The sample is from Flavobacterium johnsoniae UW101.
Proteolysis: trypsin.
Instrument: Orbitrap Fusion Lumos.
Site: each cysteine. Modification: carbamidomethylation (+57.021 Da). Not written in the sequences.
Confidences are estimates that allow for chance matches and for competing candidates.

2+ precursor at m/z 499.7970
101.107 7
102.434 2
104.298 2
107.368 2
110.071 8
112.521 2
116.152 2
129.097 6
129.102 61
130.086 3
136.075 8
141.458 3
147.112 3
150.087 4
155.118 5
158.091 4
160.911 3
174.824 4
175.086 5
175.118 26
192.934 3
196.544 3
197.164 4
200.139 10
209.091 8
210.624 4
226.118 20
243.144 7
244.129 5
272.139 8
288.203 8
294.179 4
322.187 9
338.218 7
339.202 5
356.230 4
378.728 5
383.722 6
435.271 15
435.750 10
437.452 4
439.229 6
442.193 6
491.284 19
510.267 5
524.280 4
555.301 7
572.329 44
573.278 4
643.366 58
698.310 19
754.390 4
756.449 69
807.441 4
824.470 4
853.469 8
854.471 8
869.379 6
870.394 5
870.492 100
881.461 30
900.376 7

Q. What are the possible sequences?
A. {"KNLAHFLR": 0.99}

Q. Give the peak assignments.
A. [(101.107, "a1"), (110.071, "immonium H"), (158.091, "y1-NH3"), (175.118, "y1"), (226.118, "b2-NH3"), (243.144, "b2"), (288.203, "y2"), (322.187, "y5^2"), (338.218, "b3-H2O"), (339.202, "b3-NH3"), (356.230, "b3"), (378.728, "y6^2"), (435.271, "y3"), (435.750, "y7^2"), (491.284, "precursor-NH3^2"), (555.301, "y4-NH3"), (572.329, "y4"), (643.366, "y5"), (756.449, "y6"), (807.441, "b7-NH3"), (824.470, "b7"), (853.469, "y7-NH3"), (854.471, "y7-NH3+i"), (870.492, "y7")]